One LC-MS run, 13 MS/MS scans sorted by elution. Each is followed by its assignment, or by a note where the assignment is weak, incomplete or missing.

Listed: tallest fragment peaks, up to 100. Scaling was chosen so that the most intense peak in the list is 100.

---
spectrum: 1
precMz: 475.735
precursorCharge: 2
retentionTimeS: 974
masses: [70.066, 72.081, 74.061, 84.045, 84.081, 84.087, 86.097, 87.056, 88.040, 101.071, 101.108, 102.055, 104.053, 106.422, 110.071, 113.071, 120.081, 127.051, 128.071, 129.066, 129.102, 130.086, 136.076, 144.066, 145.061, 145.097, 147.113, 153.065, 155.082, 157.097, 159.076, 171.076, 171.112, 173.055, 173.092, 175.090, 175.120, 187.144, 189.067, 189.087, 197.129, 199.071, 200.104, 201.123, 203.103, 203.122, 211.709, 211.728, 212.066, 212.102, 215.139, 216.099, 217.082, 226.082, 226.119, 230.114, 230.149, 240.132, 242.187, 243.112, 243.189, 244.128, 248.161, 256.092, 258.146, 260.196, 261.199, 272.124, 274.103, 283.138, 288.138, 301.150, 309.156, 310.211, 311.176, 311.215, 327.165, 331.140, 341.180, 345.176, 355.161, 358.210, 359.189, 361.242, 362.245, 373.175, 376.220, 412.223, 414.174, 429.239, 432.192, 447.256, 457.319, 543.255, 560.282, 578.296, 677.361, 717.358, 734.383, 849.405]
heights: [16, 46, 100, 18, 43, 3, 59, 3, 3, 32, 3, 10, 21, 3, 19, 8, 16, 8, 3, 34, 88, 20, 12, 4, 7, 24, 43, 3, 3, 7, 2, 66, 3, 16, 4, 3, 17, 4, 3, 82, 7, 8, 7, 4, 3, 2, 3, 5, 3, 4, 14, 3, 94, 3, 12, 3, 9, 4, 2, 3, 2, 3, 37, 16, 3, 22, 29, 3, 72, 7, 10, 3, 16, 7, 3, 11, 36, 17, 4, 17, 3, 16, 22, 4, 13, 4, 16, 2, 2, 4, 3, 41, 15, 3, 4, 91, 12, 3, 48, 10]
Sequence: TDGVMAQTK
How sure: near certain, 99%
Next best: none found
Modified residues: none
Bond coverage: 8 of 8
Explained peaks: {"V immonium": 72.081, "a1": 74.061, "Q-17 immonium": 84.045, "K-17 immonium": 84.081, "D immonium": 88.040, "Q immonium": 101.071, "K immonium": 101.108, "M immonium": 104.053, "y1-18": 129.102, "y1-17": 130.086, "internal-DG-28": 145.061, "y1": 147.113, "internal-GV": 157.097, "internal-DG": 173.055, "a2": 189.087, "b2-18": 199.071, "internal-AQ": 200.104, "internal-QT-18": 212.102, "b2": 217.082, "internal-QT": 230.114, "y2-18": 230.149, "y2": 248.161, "b3-18": 256.092, "internal-DGV": 272.124, "b3": 274.103, "internal-AQT-18": 283.138, "internal-GVM": 288.138, "internal-AQT": 301.150, "a4": 345.176, "b4-18": 355.161, "y3-18": 358.210, "y3-17": 359.189, "b4": 373.175, "y3": 376.220, "internal-MAQT": 432.192, "y4": 447.256, "y5-18": 560.282, "y5": 578.296, "y6": 677.361, "y7-17": 717.358, "y7": 734.383, "y8": 849.405}

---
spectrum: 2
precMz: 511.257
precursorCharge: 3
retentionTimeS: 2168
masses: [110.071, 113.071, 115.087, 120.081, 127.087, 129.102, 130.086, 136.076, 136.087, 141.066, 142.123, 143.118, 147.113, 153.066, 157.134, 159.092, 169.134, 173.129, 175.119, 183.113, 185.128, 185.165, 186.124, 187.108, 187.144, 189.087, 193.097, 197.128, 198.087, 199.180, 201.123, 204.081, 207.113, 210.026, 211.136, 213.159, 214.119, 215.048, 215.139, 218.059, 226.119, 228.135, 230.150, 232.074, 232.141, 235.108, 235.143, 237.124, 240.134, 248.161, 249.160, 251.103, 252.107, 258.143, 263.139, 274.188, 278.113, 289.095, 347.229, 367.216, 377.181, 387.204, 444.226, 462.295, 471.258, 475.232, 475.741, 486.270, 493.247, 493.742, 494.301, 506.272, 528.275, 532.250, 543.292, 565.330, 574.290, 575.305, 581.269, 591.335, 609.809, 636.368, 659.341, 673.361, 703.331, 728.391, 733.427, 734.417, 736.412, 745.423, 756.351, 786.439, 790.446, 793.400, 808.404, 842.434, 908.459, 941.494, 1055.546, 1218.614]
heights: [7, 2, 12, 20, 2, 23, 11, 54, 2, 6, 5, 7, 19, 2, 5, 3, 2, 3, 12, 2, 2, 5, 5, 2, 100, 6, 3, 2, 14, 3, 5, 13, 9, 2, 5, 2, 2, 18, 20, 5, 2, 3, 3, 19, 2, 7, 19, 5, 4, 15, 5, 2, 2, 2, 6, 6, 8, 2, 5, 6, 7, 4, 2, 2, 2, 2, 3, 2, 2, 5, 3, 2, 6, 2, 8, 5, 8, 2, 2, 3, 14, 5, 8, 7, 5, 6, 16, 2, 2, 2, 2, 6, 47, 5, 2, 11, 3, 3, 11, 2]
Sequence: no reliable match

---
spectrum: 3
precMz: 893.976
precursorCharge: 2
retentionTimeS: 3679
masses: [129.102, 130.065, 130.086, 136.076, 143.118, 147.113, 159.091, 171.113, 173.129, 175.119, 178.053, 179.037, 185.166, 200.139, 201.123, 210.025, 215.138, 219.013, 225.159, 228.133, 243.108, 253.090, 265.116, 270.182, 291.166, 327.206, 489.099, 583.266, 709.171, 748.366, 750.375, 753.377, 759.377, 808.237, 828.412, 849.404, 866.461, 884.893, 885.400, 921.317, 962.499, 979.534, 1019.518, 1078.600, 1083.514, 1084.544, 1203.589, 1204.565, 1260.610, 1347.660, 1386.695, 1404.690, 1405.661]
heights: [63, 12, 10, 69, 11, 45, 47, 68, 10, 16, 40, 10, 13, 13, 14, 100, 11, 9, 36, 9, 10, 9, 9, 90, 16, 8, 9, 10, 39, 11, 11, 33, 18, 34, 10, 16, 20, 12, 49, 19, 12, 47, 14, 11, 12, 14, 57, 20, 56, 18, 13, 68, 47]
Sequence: unassigned

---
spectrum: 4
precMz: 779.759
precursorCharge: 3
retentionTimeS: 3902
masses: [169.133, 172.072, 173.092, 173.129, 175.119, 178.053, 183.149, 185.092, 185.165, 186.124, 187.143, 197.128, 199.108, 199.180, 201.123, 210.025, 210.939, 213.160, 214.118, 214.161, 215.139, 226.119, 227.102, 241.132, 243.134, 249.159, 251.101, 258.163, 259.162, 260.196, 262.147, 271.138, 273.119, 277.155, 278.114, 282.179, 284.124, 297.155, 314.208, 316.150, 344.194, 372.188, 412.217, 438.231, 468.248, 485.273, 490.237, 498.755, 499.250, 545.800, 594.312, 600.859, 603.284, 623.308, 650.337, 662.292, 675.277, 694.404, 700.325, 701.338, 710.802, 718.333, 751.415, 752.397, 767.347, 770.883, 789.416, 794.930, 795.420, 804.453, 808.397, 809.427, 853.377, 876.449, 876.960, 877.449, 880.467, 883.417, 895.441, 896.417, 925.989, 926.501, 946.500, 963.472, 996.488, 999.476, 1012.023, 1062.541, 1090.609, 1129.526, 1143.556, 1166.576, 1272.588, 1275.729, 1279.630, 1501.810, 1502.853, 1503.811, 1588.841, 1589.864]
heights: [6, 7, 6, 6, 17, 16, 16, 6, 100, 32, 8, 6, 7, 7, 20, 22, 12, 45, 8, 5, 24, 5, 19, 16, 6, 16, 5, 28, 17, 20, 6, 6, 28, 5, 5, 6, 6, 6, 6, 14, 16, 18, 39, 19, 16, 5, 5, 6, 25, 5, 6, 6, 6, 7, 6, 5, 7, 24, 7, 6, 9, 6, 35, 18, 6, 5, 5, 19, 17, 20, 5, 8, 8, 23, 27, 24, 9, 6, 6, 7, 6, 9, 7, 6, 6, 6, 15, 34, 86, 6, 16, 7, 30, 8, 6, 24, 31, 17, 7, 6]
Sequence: VLTGNVYSPEGKPLADGYTIIK with an M+2 precursor
How sure: likely, 65%
Next best: VLTGN[Deamidated]VYSPEGKPLADGYTIIK with an M+1 precursor - long shot, 35%
A deamidated peptide is hard to tell from a heavier isotope of the unmodified one.
Explained peaks for the leading candidate: {"a2": 185.165, "y3(2+)": 187.143, "b2": 213.160, "b2 isotope": 214.161, "y2": 260.196, "internal-GNV": 271.138, "internal-TGN": 273.119, "internal-PLA": 282.179, "internal-PEG": 284.124, "b3": 314.208, "internal-TGNV": 372.188, "internal-PEGK": 412.217, "b5-17": 468.248, "b5": 485.273, "y10(2+)": 545.800, "y11-18(2+)": 600.859, "y6": 694.404, "y14(2+)": 751.415, "y15(2+)": 794.930, "y7": 809.427, "y16(2+)": 876.449, "y8": 880.467, "y17(2+)": 925.989, "y10": 1090.609, "y12": 1275.729, "y14": 1501.810, "y15": 1588.841}

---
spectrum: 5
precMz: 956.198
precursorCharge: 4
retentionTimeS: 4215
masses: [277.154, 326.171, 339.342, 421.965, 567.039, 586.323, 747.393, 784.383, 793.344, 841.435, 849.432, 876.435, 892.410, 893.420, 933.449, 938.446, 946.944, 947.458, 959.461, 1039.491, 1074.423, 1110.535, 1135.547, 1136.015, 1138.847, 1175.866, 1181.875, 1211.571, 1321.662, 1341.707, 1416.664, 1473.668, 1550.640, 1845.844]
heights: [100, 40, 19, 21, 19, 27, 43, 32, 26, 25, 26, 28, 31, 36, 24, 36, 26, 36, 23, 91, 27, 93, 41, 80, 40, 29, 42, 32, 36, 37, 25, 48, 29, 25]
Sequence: YIEGAMDAHNTFEAPEVVDEKDFTAYENTQTGVK with an M+2 precursor
How sure: very likely, 90%
Next best: none found
Modified residues: none
Bond coverage: 11 of 33
Explained peaks: {"b2": 277.154, "internal-PEV": 326.171, "y7": 747.393, "y8": 876.435, "y9": 1039.491, "y10": 1110.535, "y20(2+)": 1135.547, "y31(3+)": 1138.847, "y32(3+)": 1181.875, "y11": 1211.571, "y25(2+)": 1416.664, "y13": 1473.668, "b14": 1550.640, "y16": 1845.844}

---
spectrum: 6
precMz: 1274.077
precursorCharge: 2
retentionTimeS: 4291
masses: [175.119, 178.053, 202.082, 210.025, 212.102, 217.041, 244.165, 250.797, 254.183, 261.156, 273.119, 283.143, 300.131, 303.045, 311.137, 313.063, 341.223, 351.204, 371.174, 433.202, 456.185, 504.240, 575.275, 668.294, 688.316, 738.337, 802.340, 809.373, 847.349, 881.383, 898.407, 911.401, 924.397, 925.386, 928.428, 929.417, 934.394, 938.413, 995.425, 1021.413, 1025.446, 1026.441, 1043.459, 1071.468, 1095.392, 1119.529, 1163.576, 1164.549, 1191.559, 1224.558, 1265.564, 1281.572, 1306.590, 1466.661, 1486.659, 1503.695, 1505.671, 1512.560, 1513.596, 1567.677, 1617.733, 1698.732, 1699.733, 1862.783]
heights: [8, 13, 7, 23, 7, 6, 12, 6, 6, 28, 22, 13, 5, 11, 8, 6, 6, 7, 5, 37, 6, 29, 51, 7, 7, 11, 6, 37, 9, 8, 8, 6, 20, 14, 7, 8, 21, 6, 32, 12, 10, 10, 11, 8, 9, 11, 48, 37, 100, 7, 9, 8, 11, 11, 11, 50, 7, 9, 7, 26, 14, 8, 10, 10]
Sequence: NSALNNAYMTGQFLSSHDEDGFK with an M+1 precursor
How sure: very likely, 90%
Next best: none found
Modified residues: none
Bond coverage: 10 of 22
Explained peaks: {"b2": 202.082, "b3": 273.119, "y3": 351.204, "b7-17": 668.294, "y7": 847.349, "y8": 934.394, "y9": 1021.413, "b12": 1265.564, "y11": 1281.572, "y13": 1466.661, "y14": 1567.677, "y15": 1698.732, "y15 isotope": 1699.733}

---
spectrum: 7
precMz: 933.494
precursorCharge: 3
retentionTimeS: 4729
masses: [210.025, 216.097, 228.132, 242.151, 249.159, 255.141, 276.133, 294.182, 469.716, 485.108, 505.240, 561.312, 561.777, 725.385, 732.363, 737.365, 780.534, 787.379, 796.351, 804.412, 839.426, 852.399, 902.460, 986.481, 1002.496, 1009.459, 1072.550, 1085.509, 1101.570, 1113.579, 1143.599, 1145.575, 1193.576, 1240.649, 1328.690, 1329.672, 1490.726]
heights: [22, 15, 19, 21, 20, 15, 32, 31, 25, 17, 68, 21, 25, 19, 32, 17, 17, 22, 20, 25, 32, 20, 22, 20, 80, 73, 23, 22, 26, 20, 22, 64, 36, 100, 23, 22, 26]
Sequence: TNHSIQDAAALAIYSPAGIVVHTGDFK with an M+2 precursor
How sure: very likely, 90%
Next best: none found
Modified residues: none
Bond coverage: 12 of 26
Explained peaks: {"b2": 216.097, "y2": 294.182, "b9(2+)": 469.716, "b10(2+)": 505.240, "b11(2+)": 561.777, "y14-17(2+)": 737.365, "b7": 796.351, "y8": 902.460, "b10": 1009.459, "y10": 1072.550, "y22-18(2+)": 1113.579, "y11": 1143.599, "b12": 1193.576, "y12": 1240.649, "y14": 1490.726}

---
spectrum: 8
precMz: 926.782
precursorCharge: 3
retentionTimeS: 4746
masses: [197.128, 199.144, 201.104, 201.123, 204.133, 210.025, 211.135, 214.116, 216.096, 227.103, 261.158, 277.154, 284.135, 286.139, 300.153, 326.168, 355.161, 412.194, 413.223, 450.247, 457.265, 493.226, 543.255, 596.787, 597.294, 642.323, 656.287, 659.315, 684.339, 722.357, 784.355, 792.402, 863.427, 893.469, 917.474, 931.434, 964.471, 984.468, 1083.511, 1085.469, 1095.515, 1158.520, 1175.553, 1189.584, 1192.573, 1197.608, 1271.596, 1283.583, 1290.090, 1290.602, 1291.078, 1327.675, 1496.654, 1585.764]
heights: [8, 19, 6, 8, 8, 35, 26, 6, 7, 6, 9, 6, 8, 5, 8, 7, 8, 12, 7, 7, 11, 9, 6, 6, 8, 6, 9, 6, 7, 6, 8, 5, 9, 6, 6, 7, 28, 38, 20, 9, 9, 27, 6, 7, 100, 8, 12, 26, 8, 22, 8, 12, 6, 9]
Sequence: LADIGYHC[Carbamidomethyl]VEISQVPMTAENVAGFR with an M+1 precursor
How sure: very likely, 85%
Next best: none found
Modified residues: carbamidomethylation on C8
Bond coverage: 9 of 24
Explained peaks: {"internal-DIG": 286.139, "b3": 300.153, "y4": 450.247, "y11(2+)": 596.787, "y7": 792.402, "y8": 863.427, "y9": 964.471, "b18-18(2+)": 984.468, "y10": 1095.515, "b10": 1158.520, "y11-17": 1175.553, "y11": 1192.573, "b11": 1271.596, "b14": 1585.764}

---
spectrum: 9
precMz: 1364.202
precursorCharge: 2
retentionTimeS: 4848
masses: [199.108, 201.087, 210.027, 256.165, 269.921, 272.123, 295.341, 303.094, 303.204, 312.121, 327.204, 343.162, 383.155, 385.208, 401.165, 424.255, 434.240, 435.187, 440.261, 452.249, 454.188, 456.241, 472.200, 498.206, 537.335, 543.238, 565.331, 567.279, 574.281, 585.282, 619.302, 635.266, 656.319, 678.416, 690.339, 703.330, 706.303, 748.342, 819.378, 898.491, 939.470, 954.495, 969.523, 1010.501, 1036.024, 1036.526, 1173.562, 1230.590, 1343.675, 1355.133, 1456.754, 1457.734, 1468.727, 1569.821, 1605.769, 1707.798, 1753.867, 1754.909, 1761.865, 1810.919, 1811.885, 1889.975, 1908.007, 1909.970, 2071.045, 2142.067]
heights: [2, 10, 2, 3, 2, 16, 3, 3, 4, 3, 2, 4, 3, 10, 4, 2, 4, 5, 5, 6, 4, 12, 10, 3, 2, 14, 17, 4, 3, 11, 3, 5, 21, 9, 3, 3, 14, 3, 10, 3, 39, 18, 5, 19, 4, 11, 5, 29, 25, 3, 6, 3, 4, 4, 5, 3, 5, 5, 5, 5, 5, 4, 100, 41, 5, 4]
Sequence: AIAEAEAYPGPSLIIGYAPC[Carbamidomethyl]ELHGVK with an M+1 precursor
How sure: near certain, 99%
Next best: none found
Modified residues: carbamidomethylation on C20
Bond coverage: 16 of 25
Explained peaks: {"internal-AE": 201.087, "b3": 256.165, "internal-AEA": 272.123, "y3": 303.204, "b4": 385.208, "internal-AEAE": 401.165, "internal-AEAY": 435.187, "y4": 440.261, "internal-PGPSL": 452.249, "b5": 456.241, "internal-PGPSLI": 565.331, "b6-18": 567.279, "b6": 585.282, "b7": 656.319, "b8": 819.378, "y8": 939.470, "y18(2+)": 954.495, "y9": 1010.501, "y19(2+)": 1036.024, "y19(2+) isotope": 1036.526, "y10": 1173.562, "y11": 1230.590, "y12": 1343.675, "y13": 1456.754, "y14": 1569.821, "y17": 1810.919, "y18-18": 1889.975, "y18": 1908.007, "y19": 2071.045, "y20": 2142.067}

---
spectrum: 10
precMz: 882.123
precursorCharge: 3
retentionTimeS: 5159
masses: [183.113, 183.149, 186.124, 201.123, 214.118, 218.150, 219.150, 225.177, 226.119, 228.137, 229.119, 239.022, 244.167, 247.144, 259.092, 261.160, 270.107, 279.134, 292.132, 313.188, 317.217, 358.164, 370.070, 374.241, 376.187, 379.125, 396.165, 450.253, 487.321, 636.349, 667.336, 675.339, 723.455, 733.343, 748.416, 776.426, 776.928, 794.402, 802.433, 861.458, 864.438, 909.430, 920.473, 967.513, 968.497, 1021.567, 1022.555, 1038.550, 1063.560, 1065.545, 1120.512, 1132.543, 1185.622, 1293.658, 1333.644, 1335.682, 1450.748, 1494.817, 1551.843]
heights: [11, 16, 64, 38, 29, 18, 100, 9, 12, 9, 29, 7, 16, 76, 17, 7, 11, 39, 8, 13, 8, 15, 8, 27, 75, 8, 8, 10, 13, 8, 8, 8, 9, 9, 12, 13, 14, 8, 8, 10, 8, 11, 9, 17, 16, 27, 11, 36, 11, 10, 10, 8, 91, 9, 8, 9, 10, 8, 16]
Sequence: FVEVEEATADGPLVFADEHVIGVAK with an M+2 precursor
How sure: near certain, 99%
Next best: none found
Modified residues: none
Bond coverage: 13 of 24
Explained peaks: {"y2-17": 201.123, "y2": 218.150, "a2": 219.150, "internal-VE": 229.119, "y5(2+)": 244.167, "b2": 247.144, "internal-EE": 259.092, "internal-DGP": 270.107, "y3": 317.217, "y4": 374.241, "b3": 376.187, "y5": 487.321, "y7": 723.455, "b6": 733.343, "y15(2+)": 776.426, "y15(2+) isotope": 776.928, "y9": 967.513, "y10": 1038.550, "y11": 1185.622, "y14": 1494.817, "y15": 1551.843}

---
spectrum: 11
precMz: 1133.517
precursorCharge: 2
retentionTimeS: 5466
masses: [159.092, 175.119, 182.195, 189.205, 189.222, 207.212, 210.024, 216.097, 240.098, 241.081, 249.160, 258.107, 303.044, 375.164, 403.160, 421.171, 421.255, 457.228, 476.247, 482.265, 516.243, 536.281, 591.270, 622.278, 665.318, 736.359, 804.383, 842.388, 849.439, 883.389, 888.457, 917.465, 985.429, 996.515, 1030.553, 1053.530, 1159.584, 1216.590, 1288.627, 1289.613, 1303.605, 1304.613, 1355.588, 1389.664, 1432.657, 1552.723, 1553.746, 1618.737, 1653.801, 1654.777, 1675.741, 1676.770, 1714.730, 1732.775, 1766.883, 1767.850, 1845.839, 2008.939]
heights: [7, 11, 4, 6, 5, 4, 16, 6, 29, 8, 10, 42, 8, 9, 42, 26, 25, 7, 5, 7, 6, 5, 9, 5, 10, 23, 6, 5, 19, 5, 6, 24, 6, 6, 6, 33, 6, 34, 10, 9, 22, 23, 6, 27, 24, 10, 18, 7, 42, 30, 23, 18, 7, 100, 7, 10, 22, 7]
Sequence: Q[Deamidated]QYIGGGEESYGFLAEDFVR
How sure: near certain, 98%
Next best: none found
Modified residues: deamidation on Q1
Bond coverage: 15 of 19
Explained peaks: {"y1": 175.119, "b2-18": 240.098, "b2-17": 241.081, "b2": 258.107, "b3-18": 403.160, "b3": 421.171, "y3": 421.255, "b4-18": 516.243, "y4": 536.281, "b5": 591.270, "y5": 665.318, "y6": 736.359, "y7": 849.439, "y8": 996.515, "y9": 1053.530, "y10": 1216.590, "y12": 1432.657, "y14": 1618.737, "y15": 1675.741, "y16": 1732.775, "y17": 1845.839, "y18": 2008.939}

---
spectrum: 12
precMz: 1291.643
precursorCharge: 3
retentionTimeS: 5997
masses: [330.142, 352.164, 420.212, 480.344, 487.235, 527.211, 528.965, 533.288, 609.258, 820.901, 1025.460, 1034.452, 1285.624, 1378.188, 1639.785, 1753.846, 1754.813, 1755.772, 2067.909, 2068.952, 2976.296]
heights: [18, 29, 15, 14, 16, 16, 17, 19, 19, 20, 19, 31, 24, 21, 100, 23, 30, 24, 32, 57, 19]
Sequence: NTNNTVFNVNPVVYGAVEWNPAWNETTGHILTGDK with an M+1 precursor
How sure: toss-up, 40%
Next best: NTNNTVFNVNPVVYGAVEWN[Deamidated]PAWNETTGHILTGDK - long shot, 5%
A deamidated peptide is hard to tell from a heavier isotope of the unmodified one.
Explained peaks for the leading candidate: {"b3": 330.142, "y4": 420.212, "b5-18": 527.211, "y5": 533.288, "y12": 1285.624, "y15": 1639.785, "y16": 1753.846, "y18": 2068.952}

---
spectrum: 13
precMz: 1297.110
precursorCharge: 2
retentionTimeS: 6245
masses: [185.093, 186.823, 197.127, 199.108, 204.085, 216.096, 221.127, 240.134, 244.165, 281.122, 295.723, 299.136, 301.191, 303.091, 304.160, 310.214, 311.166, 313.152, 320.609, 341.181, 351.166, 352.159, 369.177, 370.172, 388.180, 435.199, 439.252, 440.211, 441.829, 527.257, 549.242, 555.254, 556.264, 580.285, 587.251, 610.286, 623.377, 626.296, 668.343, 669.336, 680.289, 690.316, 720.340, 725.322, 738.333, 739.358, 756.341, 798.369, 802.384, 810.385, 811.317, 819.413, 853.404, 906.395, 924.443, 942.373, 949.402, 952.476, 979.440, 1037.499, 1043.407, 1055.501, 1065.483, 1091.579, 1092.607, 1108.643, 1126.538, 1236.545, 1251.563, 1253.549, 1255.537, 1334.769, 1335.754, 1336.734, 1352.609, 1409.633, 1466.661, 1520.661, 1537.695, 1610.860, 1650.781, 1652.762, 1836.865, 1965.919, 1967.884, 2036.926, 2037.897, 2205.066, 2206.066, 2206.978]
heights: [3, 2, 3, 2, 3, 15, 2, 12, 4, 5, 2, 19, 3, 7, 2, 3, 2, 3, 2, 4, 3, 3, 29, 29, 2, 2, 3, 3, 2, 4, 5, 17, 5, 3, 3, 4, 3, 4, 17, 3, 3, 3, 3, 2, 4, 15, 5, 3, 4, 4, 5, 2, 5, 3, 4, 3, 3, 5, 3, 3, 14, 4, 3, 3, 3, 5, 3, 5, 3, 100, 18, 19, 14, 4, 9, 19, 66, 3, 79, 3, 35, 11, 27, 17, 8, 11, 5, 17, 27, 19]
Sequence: NTTAPAAEWIAGGVPITMMMNMER with an M+1 precursor
How sure: near certain, 99%
Next best: none found
Modified residues: none
Bond coverage: 18 of 23
Explained peaks: {"internal-VP": 197.127, "b2": 216.096, "internal-APA": 240.134, "b3-18": 299.136, "y2": 304.160, "internal-TAPA": 341.181, "internal-PAAE": 369.177, "b4-18": 370.172, "b4": 388.180, "y3": 435.199, "y4": 549.242, "internal-PAAEW": 555.254, "b6": 556.264, "b7-17": 610.286, "y5": 680.289, "y13-17(2+)": 725.322, "b8-18": 738.333, "b8": 756.341, "y6": 811.317, "y7": 942.373, "b10-18": 1037.499, "y8": 1043.407, "b10": 1055.501, "b11": 1126.538, "y10-17": 1236.545, "y10": 1253.549, "y11": 1352.609, "y12": 1409.633, "y13": 1466.661, "y14-17": 1520.661, "y14": 1537.695, "y15": 1650.781, "y16": 1836.865, "y17": 1965.919, "y18": 2036.926, "y20": 2205.066, "y20 isotope": 2206.066}

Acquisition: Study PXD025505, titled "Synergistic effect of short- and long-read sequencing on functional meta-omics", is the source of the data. The study compares short-read, long-read and hybrid metagenomic assemblies for gene and protein prediction. For one human fecal sample from a healthy volunteer, metatranscriptomic and metaproteomic data were used to check the metagenome-based protein predictions. The single metaproteomic run is searched against the predicted protein databases. Recorded for this sample: organism: human gut metagenome; material: feces; clinical group: healthy; extract: protein fraction from sequential DNA/RNA/protein extraction, in-gel tryptic digest. Proteins were cut into peptides with trypsin. The mass spectrometer was Q Exactive HF.